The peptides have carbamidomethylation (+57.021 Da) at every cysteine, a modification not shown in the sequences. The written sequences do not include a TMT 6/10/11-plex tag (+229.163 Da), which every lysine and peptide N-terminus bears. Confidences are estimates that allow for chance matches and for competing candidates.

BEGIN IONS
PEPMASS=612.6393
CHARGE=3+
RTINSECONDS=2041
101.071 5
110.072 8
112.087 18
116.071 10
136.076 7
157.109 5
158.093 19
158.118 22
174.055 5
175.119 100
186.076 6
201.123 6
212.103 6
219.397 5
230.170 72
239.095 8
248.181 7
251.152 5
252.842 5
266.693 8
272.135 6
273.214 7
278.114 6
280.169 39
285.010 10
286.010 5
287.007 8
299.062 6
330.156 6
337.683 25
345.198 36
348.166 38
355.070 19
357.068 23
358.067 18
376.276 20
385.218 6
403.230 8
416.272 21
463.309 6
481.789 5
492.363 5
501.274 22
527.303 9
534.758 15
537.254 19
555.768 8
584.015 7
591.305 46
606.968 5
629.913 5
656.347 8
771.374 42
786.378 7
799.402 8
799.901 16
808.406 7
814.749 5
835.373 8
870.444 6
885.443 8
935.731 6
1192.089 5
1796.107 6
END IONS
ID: DVM[Oxidation]EDVVEDRLDR
Confidence in the match: very strong
PTMs: oxidation on M3
Chemical formula: C72[13C]4H127N20[15N]O29S
Mass error: +1.5 ppm
Backbone bonds with an ion: 7 of 12
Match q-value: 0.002
Protein's organism: Mus musculus
Fragment annotation:
m/z 112.09: imm(R-NH3)
m/z 157.11: y1-H2O
m/z 158.09: y1-NH3
m/z 175.12: y1
m/z 230.17: tag ion
m/z 272.14: y2-H2O
m/z 280.17: y4++
m/z 337.68: y5++
m/z 345.20: b1
m/z 385.22: y3-H2O
m/z 403.23: y3
m/z 416.27: a2
m/z 501.27: y8++
m/z 527.30: b3-CH4SO
m/z 591.31: b3
m/z 606.97: precursor-NH3+++
m/z 656.35: y5-H2O
m/z 771.37: b5-CH4SO
m/z 786.38: y6-NH3
m/z 835.37: b5
m/z 870.44: b6-CH4SO
m/z 885.44: y7-NH3

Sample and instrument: organism=Mus musculus. Conditions of this sample: strain: C57BL/6 background; material: tibialis anterior muscle; health: mixed: healthy and Duchenne muscular dystrophy models; time: 80 weeks of age; multiplexed genotypes: wild type, mdx, mdx52 (3 mice each); fraction: IEF fraction 10. Protease for the digest: trypsin. Instrument used: Q Exactive. Fragmentation used: HCD.